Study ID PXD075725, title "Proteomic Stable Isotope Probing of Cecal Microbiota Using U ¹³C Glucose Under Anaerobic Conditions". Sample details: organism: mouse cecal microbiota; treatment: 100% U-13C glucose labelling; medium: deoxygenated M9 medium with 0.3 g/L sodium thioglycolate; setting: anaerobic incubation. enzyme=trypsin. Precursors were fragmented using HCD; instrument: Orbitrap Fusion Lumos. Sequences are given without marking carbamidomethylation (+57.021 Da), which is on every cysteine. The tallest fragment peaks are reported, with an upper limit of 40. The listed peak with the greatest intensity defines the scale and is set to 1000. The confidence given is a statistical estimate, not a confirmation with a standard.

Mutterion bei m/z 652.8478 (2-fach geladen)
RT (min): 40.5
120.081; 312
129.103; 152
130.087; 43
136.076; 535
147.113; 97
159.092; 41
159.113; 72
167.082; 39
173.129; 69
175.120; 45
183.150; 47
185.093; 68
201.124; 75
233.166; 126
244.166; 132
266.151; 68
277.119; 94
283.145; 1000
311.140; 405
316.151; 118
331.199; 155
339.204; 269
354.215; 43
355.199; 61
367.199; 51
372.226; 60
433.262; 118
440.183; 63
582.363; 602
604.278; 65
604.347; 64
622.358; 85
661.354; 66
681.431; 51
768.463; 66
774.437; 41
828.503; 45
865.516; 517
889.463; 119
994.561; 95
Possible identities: {"YFEPSVPIQPK": "99%"}
Formula: C63H93N13O17; Theoretical neutral mass: 1303.6812 Da; Mass error: -0.1 ppm; Matched intensity: 79%; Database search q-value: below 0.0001; Precursor neutral mass: 1303.681 Da
Ion assignments: [(120.08, "imm(F)"), (129.10, "y(1)-H2O"), (130.09, "y(1)-NH3"), (136.08, "imm(Y)"), (147.11, "y(1)"), (167.08, "internal-PS-H2O"), (185.09, "internal-PS"), (244.17, "y(2)"), (277.12, "internal-FE"), (283.15, "a(2)"), (311.14, "b(2)"), (339.20, "internal-PIQ"), (354.22, "y(3)-H2O"), (355.20, "y(3)-NH3"), (372.23, "y(3)"), (433.26, "y(8)++"), (440.18, "b(3)"), (582.36, "y(5)"), (622.36, "internal-PSVPIQ"), (681.43, "y(6)"), (768.46, "y(7)"), (865.52, "y(8)"), (994.56, "y(9)")]